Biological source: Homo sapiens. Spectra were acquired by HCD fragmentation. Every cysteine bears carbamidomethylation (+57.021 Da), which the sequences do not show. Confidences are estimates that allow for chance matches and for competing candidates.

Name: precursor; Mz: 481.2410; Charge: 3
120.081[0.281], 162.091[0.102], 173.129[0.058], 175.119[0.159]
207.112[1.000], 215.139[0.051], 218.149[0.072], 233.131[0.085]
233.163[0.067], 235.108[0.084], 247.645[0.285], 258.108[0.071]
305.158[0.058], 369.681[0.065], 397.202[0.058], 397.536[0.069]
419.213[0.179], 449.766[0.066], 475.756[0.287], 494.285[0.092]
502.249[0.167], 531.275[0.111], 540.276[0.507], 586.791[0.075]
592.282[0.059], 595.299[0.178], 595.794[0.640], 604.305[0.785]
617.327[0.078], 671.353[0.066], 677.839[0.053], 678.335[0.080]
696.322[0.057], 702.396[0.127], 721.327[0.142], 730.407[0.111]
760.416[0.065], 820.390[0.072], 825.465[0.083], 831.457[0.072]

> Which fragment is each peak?
y1+ +R = 175.119, y3+ +YR = 494.285, y3++ = 247.645, y4++ +D = 305.158, y5++ +E = 369.681, y6++ +V = 419.213, y7++ +L = 475.756, y8++ +E = 540.276, y9++ +Q = 604.305, y10++ +F = 677.839, b2+ +SF = 235.108, y4-NH3+ = 592.282, y5-NH3+ = 721.327, y6-NH3+ = 820.390, y8-H2O++ = 531.275, y9-H2O++ = 595.299, y9-NH3++ = 595.794, a2+ = 207.112, int(QE) = 258.108, immonium F = 120.081, y10++ 13C = 678.335

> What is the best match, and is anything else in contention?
{"SFQELVEDYRR": "almost certain"}